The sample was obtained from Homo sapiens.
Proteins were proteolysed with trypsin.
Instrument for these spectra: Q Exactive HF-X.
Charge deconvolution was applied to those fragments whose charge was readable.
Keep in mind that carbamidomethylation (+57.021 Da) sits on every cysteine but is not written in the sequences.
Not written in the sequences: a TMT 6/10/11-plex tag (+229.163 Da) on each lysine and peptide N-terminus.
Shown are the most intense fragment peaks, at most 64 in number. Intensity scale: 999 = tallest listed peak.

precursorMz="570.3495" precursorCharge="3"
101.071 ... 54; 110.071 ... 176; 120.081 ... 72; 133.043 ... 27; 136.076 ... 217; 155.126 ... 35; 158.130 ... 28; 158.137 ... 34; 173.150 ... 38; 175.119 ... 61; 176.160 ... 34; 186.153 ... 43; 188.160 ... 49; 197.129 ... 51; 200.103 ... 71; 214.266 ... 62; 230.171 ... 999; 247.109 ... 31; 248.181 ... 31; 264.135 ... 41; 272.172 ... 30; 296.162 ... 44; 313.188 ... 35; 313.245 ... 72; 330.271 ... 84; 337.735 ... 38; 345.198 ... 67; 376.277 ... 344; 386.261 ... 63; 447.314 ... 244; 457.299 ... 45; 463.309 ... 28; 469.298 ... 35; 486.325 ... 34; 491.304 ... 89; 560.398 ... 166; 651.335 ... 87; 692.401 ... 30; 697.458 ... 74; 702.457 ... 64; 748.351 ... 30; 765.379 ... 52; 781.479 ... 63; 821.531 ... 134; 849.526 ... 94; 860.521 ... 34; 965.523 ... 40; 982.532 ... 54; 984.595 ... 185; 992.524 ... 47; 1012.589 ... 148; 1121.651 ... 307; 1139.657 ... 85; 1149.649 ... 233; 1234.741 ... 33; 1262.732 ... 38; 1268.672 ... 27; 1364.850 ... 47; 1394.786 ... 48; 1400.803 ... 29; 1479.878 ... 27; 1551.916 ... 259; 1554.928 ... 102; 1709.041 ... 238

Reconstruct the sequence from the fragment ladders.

The neutral mass is 1708.027 Da for the 3+ precursor at m/z 570.3495.

In the y series, reading runs from the C-terminus and begins at water plus a proton (19.018):
y1 376.277: +357.259 = K(+229.16)
y2 447.314: +71.037 = A
y3 560.398: +113.084 = L/I
y4 697.458: +137.060 = H
y5 860.521: +163.063 = Y
y7 1364.850: +504.329 = tentatively F + K(+229.16), order unknown
From the final y ion to the full peptide (MH+): 344.18 = D with the terminal +229.16

b fragments, read from the N-terminus, starting with one proton (1.007):
b1 345.198: +344.191 = D with the terminal +229.16
b2 702.457: +357.259 = K(+229.16)
b3 849.526: +147.069 = F
b4 1012.589: +163.063 = Y
b5 1149.649: +137.060 = H
b6 1262.732: +113.083 = L/I
From the end of the b ladder to the whole peptide (MH+, less water): 428.29 = tentatively A + K(+229.16), order unknown

Peptide match DKFYHLAK; calc. mass 1708.028 Da. The mass differences alone cannot distinguish L from I.

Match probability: 0.99
Annotation: 110.071 -> H immonium | 120.081 -> F immonium | 136.076 -> Y immonium | 230.171 -> intact tag | 345.198 -> b1 | 376.277 -> y1 | 447.314 -> y2 | 560.398 -> y3 | 697.458 -> y4 | 702.457 -> b2 | 821.531 -> a3 | 849.526 -> b3 | 860.521 -> y5 | 984.595 -> a4 | 1012.589 -> b4 | 1121.651 -> a5 | 1149.649 -> b5 | 1234.741 -> a6 | 1262.732 -> b6 | 1364.850 -> y7 | 1709.041 -> precursor